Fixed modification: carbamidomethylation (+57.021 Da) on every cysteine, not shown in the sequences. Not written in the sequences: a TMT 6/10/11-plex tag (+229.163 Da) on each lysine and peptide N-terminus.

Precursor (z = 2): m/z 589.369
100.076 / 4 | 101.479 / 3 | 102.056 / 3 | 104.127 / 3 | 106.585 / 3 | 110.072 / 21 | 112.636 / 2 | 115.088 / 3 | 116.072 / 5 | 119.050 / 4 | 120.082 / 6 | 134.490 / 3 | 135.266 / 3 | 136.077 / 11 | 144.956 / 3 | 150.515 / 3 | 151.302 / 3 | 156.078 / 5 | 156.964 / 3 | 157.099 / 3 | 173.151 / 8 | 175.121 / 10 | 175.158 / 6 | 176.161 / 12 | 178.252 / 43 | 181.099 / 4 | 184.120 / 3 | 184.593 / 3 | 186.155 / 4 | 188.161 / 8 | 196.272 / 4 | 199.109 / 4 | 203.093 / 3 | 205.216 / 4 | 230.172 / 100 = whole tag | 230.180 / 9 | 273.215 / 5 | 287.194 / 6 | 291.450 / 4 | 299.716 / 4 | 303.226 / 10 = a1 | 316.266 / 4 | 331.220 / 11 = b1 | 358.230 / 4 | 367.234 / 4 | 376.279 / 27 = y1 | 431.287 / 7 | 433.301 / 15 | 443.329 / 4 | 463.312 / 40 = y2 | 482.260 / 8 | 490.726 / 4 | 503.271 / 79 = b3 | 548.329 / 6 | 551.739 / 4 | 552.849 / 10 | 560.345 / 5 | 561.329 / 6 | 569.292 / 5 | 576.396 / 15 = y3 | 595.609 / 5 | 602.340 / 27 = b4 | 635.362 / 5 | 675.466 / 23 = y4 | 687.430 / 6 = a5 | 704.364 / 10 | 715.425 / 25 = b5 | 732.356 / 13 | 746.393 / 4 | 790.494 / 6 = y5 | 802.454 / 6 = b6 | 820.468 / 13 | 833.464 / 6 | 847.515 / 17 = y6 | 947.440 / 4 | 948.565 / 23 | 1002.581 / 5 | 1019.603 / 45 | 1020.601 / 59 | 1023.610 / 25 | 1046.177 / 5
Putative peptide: TGDVISK (confidence 0.99)
Mods: only the fixed ones; Elemental formula: C46[13C]8H94N10[15N]2O16; Calculated monoisotopic mass: 1176.7120 Da; Share of listed intensity explained: 42%; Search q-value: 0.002; Residues whose order the peaks leave open: none

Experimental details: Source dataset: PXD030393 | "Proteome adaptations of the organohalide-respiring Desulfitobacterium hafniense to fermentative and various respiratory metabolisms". The biological material was derived from Desulfitobacterium hafniense DCB-2. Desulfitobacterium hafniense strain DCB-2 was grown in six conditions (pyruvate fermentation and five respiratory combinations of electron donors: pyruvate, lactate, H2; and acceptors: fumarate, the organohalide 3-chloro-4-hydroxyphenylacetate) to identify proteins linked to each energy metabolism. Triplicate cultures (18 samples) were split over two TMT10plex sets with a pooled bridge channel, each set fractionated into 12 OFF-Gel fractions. Recorded for this sample: strain: DCB-2; material: cells; extract: OFF-Gel peptide fraction; fraction: 04. Cleaved with trypsin. The peptide ions were fragmented by HCD; the mass spectrometer was Orbitrap Fusion Lumos.